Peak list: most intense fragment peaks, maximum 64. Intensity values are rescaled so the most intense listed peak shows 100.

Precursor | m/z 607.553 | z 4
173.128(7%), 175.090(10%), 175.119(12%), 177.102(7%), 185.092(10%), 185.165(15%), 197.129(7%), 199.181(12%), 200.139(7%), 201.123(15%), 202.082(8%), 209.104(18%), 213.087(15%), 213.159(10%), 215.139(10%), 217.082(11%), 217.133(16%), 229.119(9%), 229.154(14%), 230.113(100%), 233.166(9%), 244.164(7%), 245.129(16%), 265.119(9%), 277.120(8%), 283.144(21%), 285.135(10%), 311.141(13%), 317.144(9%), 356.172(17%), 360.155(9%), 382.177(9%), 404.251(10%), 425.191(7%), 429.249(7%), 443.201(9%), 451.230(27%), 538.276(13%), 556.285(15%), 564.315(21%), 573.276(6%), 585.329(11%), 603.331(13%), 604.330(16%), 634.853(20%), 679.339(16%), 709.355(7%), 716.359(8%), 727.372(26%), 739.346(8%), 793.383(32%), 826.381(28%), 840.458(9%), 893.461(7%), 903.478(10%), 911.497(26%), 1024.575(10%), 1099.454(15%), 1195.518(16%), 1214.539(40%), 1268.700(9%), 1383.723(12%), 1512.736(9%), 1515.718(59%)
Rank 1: AHFSISNSAEDPFIAIHADSK(cam)L
Assignment confidence: tentative, 55%
Close rivals: AHFSISNSAEDPFIAIH(cam)ADSKL - doubtful, 15%
Localization is not certain.
Neutral mass: 2426.183 Da
Fragment assignments under the best match: 209.104 is b(2)+, 356.172 is b(3)+, 360.155 is int. DPF, 404.251 is y(3)+, 425.191 is b(4)-H2O+, 429.249 is int. PFIA, 443.201 is b(4)+, 538.276 is b(5)-H2O+, 556.285 is b(5)+, 634.853 is y(11)++, 709.355 is y(6)-H2O+, 727.372 is y(6)+, 739.346 is b(7)-H2O+, 826.381 is b(8)-H2O+, 840.458 is y(7)+, 911.497 is y(8)+, 1024.575 is y(9)+, 1268.700 is y(11)+, 1383.723 is y(12)+

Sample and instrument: The sample under study is from Mus musculus. Conditions of this sample: strain: NOD; material: pancreatic islets. The proteins underwent trypsin digestion. Instrument: timsTOF. Fragment m/z values are singly charged equivalents where a charge could be assigned, and as recorded otherwise.